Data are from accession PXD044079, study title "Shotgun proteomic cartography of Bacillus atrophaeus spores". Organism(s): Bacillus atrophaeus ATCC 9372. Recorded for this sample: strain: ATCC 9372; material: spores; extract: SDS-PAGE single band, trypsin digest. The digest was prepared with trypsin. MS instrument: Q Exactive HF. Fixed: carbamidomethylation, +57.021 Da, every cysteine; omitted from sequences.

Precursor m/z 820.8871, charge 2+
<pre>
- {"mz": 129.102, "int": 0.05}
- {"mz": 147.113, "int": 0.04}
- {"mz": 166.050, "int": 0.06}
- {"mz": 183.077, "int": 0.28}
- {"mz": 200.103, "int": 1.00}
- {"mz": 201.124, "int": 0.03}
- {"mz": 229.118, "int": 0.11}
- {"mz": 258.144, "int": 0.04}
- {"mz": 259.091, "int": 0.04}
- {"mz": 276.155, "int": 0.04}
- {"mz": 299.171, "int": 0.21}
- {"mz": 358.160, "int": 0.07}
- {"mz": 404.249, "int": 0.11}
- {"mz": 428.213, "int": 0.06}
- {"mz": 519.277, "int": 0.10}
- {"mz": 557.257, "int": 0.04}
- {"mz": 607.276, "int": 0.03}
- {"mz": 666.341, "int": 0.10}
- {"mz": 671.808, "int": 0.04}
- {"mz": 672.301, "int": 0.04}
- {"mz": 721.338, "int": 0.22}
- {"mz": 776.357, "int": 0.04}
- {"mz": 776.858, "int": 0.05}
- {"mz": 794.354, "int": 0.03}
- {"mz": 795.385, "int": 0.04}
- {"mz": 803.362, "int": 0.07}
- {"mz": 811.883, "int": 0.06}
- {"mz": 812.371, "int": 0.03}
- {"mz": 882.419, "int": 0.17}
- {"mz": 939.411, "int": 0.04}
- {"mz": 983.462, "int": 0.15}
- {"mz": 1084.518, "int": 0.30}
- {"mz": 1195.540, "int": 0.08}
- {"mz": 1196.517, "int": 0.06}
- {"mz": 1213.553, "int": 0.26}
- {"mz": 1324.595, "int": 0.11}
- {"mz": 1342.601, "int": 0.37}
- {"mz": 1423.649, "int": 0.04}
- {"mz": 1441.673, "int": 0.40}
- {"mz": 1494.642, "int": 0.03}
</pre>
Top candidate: AQVEETTSEFDKEK [99%]
Elemental formula: C69H109N17O29 | Monoisotopic mass: 1639.7577 Da | Precursor error: +1.2 ppm | Explained intensity: 95% | Bond coverage: 12 of 13 | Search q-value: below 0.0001
Identified fragments:
m/z 129.10: y1-H2O
m/z 147.11: y1
m/z 183.08: b2-NH3
m/z 200.10: b2
m/z 201.12: int VE-CO
m/z 229.12: int VE
m/z 258.14: y2-H2O
m/z 259.09: int EE
m/z 276.16: y2
m/z 299.17: b3
m/z 358.16: int VEE
m/z 404.25: y3
m/z 428.21: b4
m/z 519.28: y4
m/z 557.26: b5
m/z 607.28: y10 2+
m/z 666.34: y5
m/z 671.81: y11 2+
m/z 721.34: y12 2+
m/z 776.36: y13-H2O 2+
m/z 776.86: y13-NH3 2+
m/z 795.39: y6
m/z 811.88: precursor-H2O 2+
m/z 812.37: precursor-NH3 2+
m/z 882.42: y7
m/z 983.46: y8
m/z 1084.52: y9
m/z 1195.54: y10-H2O
m/z 1196.52: y10-NH3
m/z 1213.55: y10
m/z 1324.60: y11-H2O
m/z 1342.60: y11
m/z 1423.65: y12-H2O
m/z 1441.67: y12
m/z 1494.64: b13